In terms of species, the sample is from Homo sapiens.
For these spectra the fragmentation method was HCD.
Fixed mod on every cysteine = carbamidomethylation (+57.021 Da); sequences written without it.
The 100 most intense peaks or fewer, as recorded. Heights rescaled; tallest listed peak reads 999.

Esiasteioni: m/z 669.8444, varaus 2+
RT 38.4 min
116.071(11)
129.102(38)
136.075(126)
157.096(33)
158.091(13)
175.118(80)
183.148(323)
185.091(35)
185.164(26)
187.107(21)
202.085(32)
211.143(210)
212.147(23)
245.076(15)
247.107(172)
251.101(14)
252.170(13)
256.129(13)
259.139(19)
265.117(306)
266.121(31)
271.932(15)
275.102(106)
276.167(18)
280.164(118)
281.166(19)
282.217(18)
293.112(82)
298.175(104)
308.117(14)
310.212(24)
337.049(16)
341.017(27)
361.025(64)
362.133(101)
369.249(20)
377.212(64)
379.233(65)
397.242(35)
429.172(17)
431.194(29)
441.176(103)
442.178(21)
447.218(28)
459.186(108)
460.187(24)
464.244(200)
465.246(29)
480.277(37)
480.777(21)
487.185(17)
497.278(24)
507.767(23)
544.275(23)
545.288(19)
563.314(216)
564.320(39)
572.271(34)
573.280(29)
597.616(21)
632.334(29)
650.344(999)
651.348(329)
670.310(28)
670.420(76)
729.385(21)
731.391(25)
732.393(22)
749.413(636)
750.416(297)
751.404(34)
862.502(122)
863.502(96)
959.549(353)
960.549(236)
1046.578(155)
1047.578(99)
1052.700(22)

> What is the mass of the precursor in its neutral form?
1337.674 Da, from (m/z − 1.00728) × 2.

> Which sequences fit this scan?
EYSPLVSVSTTR
Conf.: confident
Other contenders: none close

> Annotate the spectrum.
| m/z | ion |
|---|---|
| 136.075 | Imm-Y |
| 157.096 | int. SP-CO |
| 158.091 | y1-NH3+ |
| 175.118 | y1+ |
| 183.148 | int. PL-CO |
| 185.091 | int. SP |
| 187.107 | int. VS |
| 211.143 | int. PL |
| 212.147 | int. PL isotope |
| 251.101 | int. YS |
| 259.139 | y2-NH3+ |
| 265.117 | a2+ |
| 266.121 | a2+ isotope |
| 275.102 | b2-H2O+ |
| 276.167 | y2+ |
| 280.164 | int. SPL-H2O |
| 281.166 | int. SPL-H2O isotope |
| 293.112 | b2+ |
| 298.175 | int. SPL |
| 310.212 | int. PLV |
| 362.133 | b3-H2O+ |
| 377.212 | y3+ |
| 397.242 | int. SPLV |
| 447.218 | y4-NH3+ |
| 459.186 | b4-H2O+ |
| 460.187 | b4-H2O+ isotope |
| 464.244 | y4+ |
| 465.246 | y4+ isotope |
| 480.277 | y9++ |
| 480.777 | y9++ isotope |
| 563.314 | y5+ |
| 564.320 | y5+ isotope |
| 572.271 | b5-H2O+ |
| 632.334 | y6-H2O+ |
| 650.344 | y6+ |
| 651.348 | y6+ isotope |
| 749.413 | y7+ |
| 750.416 | y7+ isotope |
| 862.502 | y8+ |
| 863.502 | y8+ isotope |
| 959.549 | y9+ |
| 960.549 | y9+ isotope |
| 1046.578 | y10+ |
| 1047.578 | y10+ isotope |